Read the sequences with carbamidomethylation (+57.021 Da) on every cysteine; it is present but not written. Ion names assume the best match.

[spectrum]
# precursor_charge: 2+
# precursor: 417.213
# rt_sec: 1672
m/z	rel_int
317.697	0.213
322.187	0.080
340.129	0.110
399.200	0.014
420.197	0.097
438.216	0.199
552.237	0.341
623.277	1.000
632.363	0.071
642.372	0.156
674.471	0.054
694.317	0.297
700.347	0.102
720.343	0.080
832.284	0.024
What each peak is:
- 322.187: y2+
- 552.237: y4+
- 623.277: y5+
- 720.343: y6+
Call: IPADDFR
Est. probability: 0.99
Modifications: none | Chemical formula: C37H56N10O12 | Theoretical neutral mass: 832.4079 Da | Share of listed intensity explained: 53% | Backbone bonds with an ion: 4 of 6 | From protein: Peptidase M20 dimerisation domain-containing protein (CHLRE_12g508500v5, A8IKB4) | Location: 500-506 | Observed mass: 832.411 Da

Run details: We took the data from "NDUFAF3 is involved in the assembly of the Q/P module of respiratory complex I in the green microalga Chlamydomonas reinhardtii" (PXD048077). organism=Chlamydomonas reinhardtii. The protease used was trypsin. The instrument in this experiment was Q Exactive.